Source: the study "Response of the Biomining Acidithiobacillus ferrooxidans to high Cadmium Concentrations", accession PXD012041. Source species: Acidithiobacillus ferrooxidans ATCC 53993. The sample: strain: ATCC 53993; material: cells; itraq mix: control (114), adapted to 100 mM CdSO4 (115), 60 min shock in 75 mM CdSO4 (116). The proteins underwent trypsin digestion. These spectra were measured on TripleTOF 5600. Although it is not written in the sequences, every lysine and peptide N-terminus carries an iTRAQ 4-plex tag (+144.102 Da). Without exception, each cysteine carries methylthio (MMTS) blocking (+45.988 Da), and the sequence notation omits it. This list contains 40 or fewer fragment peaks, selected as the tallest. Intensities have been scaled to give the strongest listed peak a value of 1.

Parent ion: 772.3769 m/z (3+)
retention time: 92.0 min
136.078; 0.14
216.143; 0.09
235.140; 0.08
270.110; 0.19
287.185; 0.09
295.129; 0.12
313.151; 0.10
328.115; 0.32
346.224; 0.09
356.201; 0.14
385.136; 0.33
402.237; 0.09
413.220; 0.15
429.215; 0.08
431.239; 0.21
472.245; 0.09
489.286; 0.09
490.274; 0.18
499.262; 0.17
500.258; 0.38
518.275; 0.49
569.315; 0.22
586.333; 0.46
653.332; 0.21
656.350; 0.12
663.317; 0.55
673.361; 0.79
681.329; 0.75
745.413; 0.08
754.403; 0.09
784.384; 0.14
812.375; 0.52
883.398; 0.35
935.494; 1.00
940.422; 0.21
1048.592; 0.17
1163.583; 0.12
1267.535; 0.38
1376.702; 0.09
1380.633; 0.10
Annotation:
489.29 y4
586.33 y5
673.36 y6
935.49 y8
1048.59 y9
1163.58 y10
216.14 b1
287.19 b2
431.24 b4
518.28 b5
681.33 b6
812.38 b7
883.40 b8
940.42 b9
1267.54 b12
1380.63 b13
472.25 y4-NH3
569.32 y5-NH3
356.20 b3-H2O
413.22 b4-H2O
500.26 b5-H2O
663.32 b6-H2O
346.22 a3
490.27 a5
784.38 a7
270.11 internal-GPD
313.15 internal-PSQ
328.12 internal-PDD
385.14 internal-GPDD
136.08 Y immonium
First choice: AASGSYMAGPDDIYVSPSQVR
Match confidence: very high, 99%
Modified residues: only the fixed ones
Calculated mass: 2314.1021 Da
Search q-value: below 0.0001
Protein: Transcription termination factor Rho (rho, A0A2W1K5R8)
Position in protein: 67-87
Order not fixed by the main ion series: S3-G4, P10-D11, Y14-V15, S18-R21